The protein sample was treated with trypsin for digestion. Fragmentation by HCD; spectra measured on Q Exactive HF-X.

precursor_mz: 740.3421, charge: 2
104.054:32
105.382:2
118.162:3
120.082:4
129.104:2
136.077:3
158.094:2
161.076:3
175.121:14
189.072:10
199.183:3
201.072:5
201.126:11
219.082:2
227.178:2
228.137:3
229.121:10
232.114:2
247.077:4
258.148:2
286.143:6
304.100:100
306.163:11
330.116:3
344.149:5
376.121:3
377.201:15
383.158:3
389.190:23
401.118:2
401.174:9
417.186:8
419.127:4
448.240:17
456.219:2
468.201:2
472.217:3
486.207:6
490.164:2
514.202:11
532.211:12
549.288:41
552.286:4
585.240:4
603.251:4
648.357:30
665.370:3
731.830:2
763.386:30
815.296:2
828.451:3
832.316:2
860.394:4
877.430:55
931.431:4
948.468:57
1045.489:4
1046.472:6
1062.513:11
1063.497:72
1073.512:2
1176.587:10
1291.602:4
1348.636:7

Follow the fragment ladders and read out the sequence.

The precursor is at m/z 740.3421, its charge is 2+, and its neutral mass is 1478.670 Da.

The y series goes from the C-terminus, and its starting value is water plus a proton (19.018):
y1 175.121: +156.103 = R
y2 306.163: +131.042 = M
y3 377.201: +71.038 = A
y4 448.240: +71.039 = A
y5 549.288: +101.048 = T
y6 648.357: +99.069 = V
y7 763.386: +115.029 = D
y8 877.430: +114.044 = N
y9 948.468: +71.038 = A
y10 1063.497: +115.029 = a mass that would fit D
y11 1176.587: +113.090 = L/I
y12 1291.602: +115.015 = D
y13 1348.636: +57.034 = G
From the end of the y ladder to the whole peptide (MH+): 131.04 = M

The b series goes from the N-terminus, and its starting value is a proton (1.007):
b2 189.072: +188.065 = a gap that may be G + M, or S + T (this step gives no order)
b3 304.100: +115.028 = D
b4 417.186: +113.086 = L/I
b5 532.211: +115.025 = a mass that would fit D
b6 603.251: +71.040 = A
b8 832.316: +229.065 = a gap that may be D + N (this step gives no order)

So far the sequence reads MGDL<gap 115.025>ANDVTAAMR, with masses in place of the unread parts. Each L may be isoleucine.

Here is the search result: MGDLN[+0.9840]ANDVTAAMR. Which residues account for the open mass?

Gap 115.025 -> N[+0.9840] (115.027)
The peptide's calculated mass is 1478.649 Da.

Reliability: firm, 99%
Annotation: imm(M) = 104.054; y1-NH3+ = 158.094; a2+ = 161.076; y1+ = 175.121; b2+ = 189.072; int. VT = 201.126; int. DL = 229.121; int. GDL = 286.143; b3+ = 304.100; y2+ = 306.163; int. DLN[+0.9840] = 344.149; y3+ = 377.201; a4+ = 389.190; int. GDLN[+0.9840] = 401.174; b4+ = 417.186; y4+ = 448.240; b5-H2O+ = 514.202; b5+ = 532.211; y5+ = 549.288; b6-H2O+ = 585.240; b6+ = 603.251; y6+ = 648.357; prec-NH3++ = 731.830; y7+ = 763.386; b8-NH3+ = 815.296; b8+ = 832.316; y8+ = 877.430; y9+ = 948.468; y10-H2O+ = 1045.489; y10-NH3+ = 1046.472; y10+ = 1063.497; y11+ = 1176.587; y12+ = 1291.602; y13+ = 1348.636